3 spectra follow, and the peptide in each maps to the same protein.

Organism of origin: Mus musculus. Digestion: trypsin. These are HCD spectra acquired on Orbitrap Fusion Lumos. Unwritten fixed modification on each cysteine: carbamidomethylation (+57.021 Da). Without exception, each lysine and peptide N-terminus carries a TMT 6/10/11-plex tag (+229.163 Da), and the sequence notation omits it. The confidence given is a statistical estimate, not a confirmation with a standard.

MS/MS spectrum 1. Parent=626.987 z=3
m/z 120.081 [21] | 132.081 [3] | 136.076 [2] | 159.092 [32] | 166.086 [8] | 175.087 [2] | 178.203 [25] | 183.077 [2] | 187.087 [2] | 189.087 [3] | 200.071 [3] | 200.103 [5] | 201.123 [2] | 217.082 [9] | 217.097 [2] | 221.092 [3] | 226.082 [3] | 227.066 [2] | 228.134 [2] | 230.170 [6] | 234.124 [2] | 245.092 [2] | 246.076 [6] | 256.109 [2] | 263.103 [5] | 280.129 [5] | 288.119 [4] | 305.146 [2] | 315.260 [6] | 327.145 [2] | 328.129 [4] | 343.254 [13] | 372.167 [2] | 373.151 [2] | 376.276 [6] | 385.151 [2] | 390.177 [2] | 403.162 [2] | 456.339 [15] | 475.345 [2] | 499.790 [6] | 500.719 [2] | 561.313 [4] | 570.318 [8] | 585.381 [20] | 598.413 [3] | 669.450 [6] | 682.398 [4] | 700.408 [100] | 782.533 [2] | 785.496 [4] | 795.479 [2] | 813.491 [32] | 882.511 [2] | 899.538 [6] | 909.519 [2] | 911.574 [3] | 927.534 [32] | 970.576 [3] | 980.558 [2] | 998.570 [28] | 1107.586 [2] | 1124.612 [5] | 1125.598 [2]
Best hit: ILEDLNAWSEAQNF (very high)
Fragment annotation: imm(F) (120.081); imm(W) (159.092); y1 (166.086); internal SE-CO (189.087); internal AQ (200.103); internal SE (217.082); internal LN (228.134); whole tag (230.170); y2-NH3 (263.103); y2 (280.129); internal SEA (288.119); a1 (315.260); b1 (343.254); internal NAW (372.167); internal WSE-H2O (385.151); y3-H2O (390.177); internal WSE (403.162); b2 (456.339); b3 (585.381); b4-H2O (682.398); b4 (700.408); a5 (785.496); b5-H2O (795.479); b5 (813.491); a6 (899.538); b6-H2O (909.519); b6 (927.534); a7 (970.576); b7-H2O (980.558); b7 (998.570)

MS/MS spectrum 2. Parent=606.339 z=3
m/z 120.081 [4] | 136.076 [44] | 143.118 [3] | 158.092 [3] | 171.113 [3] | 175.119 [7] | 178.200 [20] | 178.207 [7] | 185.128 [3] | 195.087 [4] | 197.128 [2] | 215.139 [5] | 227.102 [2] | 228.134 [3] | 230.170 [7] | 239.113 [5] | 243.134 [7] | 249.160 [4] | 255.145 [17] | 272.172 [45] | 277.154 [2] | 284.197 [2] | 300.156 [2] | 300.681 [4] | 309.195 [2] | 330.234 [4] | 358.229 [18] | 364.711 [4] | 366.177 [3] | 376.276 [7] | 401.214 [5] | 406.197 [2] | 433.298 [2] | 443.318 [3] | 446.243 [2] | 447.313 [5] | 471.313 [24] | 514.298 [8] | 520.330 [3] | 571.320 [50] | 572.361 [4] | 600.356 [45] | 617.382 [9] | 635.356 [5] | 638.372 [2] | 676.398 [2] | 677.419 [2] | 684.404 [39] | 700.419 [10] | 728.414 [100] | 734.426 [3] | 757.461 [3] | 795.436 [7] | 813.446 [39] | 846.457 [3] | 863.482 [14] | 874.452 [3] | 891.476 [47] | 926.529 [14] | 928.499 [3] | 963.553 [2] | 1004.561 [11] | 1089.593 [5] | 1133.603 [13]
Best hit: QLEQYLEIGLEPR (very high)
Fragment annotation: imm(Y) (136.076); internal IG-CO (143.118); y1-NH3 (158.092); internal IG (171.113); y1 (175.119); internal LE-CO (215.139); internal EP (227.102); whole tag (230.170); internal LE (243.134); y2-NH3 (255.145); y2 (272.172); y5-H2O^2+ (277.154); internal IGL (284.197); internal EIG (300.156); a1 (330.234); b1 (358.229); y3 (401.214); internal YLE (406.197); a2 (443.318); b2 (471.313); y4 (514.298); y5 (571.320); a3 (572.361); b3 (600.356); y6 (684.404); a4 (700.419); b4 (728.414); y7-H2O (795.436); y7 (813.446); a5 (863.482); b5-NH3 (874.452); b5 (891.476); y8 (926.529); b6 (1004.561); y9 (1089.593); b7 (1133.603)

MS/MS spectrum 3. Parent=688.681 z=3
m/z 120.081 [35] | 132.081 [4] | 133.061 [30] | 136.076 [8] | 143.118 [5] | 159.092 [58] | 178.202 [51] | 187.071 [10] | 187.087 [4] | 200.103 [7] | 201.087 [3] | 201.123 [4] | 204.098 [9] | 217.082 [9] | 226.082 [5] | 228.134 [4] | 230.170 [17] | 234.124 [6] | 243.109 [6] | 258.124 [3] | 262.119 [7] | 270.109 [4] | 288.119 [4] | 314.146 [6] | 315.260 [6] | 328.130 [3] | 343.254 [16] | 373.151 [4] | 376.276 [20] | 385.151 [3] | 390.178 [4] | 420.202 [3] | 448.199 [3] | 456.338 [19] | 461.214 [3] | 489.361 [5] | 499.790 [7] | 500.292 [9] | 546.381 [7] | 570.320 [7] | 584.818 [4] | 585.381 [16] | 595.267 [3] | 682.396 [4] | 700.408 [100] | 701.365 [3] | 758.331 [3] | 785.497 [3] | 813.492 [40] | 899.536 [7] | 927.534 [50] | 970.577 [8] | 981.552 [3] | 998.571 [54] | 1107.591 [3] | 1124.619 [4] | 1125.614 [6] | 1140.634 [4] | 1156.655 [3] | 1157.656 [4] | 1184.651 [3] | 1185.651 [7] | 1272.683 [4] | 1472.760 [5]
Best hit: ILEDLNAWSEAQNFAN (very high)
Fragment annotation: imm(F) (120.081); y1 (133.061); imm(W) (159.092); y2-NH3 (187.071); internal AQ (200.103); internal EA (201.087); y2 (204.098); internal SE (217.082); internal LN (228.134); whole tag (230.170); internal NF-CO (234.124); internal QN (243.109); internal AW (258.124); internal NF (262.119); internal SEA-H2O (270.109); internal SEA (288.119); internal AQN (314.146); a1 (315.260); b1 (343.254); internal QNF (390.178); b2 (456.338); internal AQNF (461.214); b3 (585.381); b4-H2O (682.396); b4 (700.408); a5 (785.497); b5 (813.492); a6 (899.536); b6 (927.534); a7 (970.577); b7-NH3 (981.552); b7 (998.571); a8 (1156.655); a8 isotope (1157.656); b8 (1184.651)

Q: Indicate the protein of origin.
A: Carboxylesterase 3A (Ces3a, Q63880).

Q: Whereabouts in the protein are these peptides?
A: ILEDLNAWSEAQNF (265-278), ILEDLNAWSEAQNFAN (265-280), QLEQYLEIGLEPR (522-534).

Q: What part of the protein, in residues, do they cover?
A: They account for 29 of the protein's 571 residues (5%).